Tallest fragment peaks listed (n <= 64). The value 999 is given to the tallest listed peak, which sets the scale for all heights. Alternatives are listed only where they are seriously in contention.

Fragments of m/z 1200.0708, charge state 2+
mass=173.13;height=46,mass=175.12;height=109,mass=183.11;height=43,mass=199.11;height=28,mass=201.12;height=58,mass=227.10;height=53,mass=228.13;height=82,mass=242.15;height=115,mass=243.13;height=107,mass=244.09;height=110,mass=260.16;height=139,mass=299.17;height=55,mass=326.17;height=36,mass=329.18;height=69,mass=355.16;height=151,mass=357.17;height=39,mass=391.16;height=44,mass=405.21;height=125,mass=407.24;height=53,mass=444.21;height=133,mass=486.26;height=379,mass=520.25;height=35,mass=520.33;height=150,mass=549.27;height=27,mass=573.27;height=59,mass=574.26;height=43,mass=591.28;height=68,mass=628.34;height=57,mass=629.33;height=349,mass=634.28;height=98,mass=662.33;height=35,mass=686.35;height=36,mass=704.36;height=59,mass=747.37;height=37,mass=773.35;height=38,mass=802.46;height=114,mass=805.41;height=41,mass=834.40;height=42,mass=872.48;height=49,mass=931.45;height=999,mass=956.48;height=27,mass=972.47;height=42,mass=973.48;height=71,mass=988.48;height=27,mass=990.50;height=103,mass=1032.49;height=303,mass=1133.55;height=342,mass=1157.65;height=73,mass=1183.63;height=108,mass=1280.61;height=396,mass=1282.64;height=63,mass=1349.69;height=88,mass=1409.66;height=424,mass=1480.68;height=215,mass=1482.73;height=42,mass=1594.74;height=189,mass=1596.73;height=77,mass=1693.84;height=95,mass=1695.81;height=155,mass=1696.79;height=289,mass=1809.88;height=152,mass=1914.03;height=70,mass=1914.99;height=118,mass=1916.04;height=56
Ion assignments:
- y1, 175.12
- y3, 405.21
- y5, 634.28
- y6, 747.37
- y7, 834.40
- y8, 931.45
- y9, 1032.49
- y10, 1133.55
- y11, 1280.61
- y12, 1409.66
- y13, 1480.68
- y14, 1594.74
- y15, 1695.81
- b2, 201.12
- b3, 329.18
- b4, 444.21
- b5, 591.28
- b6, 704.36
- b7, 805.41
- b9, 990.50
- b2-H2O, 183.11
- b5-H2O, 573.27
- b5-NH3, 574.26
- b6-H2O, 686.35
- b9-H2O, 972.47
- b9-NH3, 973.48
- a2, 173.13
- internal TP, 199.11
- internal LN, 228.13
- internal LQ, 242.15
- internal QD, 244.09
- internal QDF, 391.16
Suggested sequence: SLQDFLTNAEFTTPSLNDTER (0.99)
Precursor mass error: -0.8 ppm; Intensity explained: 60%; Bonds covered: 17 of 20; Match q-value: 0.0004; Protein match: PRA1 family protein (NEMVEDRAFT_v1g165971, A7S3E1); Position in protein: 13-33; Organism: Nematostella vectensis; Measured neutral mass: 2398.127 Da; Residues the ladder does not order: S1-L2, N17-D18, T19-E20

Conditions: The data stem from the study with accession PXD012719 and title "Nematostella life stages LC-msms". Species sampled: Nematostella vectensis. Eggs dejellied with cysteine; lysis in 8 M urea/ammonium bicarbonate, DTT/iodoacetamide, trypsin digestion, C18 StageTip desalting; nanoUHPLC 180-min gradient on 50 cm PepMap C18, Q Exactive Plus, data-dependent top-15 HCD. Peptides were produced with trypsin as the protease. The peak lists were processed by MaxQuant, which moves fragments of known charge to their 1+ m/z.